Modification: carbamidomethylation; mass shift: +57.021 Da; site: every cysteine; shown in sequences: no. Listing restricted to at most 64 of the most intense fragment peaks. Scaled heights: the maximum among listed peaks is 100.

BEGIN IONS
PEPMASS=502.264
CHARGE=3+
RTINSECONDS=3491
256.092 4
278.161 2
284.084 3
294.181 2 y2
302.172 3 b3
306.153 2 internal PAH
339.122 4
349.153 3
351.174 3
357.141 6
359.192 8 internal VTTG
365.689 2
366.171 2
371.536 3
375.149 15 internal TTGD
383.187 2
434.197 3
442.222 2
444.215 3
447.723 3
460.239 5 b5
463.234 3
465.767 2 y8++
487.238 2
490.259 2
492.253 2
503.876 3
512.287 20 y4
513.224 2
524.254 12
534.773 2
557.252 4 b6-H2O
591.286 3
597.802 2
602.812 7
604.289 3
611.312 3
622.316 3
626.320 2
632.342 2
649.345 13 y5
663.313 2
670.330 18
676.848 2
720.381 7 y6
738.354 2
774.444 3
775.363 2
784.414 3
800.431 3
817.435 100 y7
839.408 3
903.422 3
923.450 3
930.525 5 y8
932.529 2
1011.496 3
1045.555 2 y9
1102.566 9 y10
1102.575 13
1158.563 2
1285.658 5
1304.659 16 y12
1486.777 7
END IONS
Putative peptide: TVTTGDIPAHFAFK
Confidence in the match: confident
Chemical formula: C70H105N17O20
Theoretical neutral mass: 1503.7722 Da
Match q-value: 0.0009
Measured neutral mass: 1503.770 Da

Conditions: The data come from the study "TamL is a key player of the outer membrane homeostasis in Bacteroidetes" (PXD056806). The sample under study is from Flavobacterium johnsoniae. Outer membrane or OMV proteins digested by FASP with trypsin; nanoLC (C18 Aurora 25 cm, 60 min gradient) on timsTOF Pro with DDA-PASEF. Sample conditions: medium: CYE medium. Enzymatic digestion was performed using trypsin. MS instrument: timsTOF Pro.